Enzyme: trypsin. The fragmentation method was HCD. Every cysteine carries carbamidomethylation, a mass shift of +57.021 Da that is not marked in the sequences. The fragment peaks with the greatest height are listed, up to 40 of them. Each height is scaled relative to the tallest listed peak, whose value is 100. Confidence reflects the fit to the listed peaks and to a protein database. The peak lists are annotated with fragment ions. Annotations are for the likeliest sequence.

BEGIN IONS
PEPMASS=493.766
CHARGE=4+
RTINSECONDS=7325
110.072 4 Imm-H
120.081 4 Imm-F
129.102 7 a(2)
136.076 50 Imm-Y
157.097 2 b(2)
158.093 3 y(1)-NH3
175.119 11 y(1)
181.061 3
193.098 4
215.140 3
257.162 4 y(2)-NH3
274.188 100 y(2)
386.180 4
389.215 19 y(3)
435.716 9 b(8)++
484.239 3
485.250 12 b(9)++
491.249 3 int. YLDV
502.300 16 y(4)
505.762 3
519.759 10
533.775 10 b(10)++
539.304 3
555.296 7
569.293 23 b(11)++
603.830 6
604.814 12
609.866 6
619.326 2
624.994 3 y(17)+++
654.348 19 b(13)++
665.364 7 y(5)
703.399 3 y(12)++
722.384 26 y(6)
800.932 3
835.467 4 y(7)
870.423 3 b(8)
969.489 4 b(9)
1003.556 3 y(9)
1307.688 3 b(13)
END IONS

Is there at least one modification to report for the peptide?
Nope.

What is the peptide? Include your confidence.
VGSEGHFRVPALGYLDVR
Estimated probability: 99%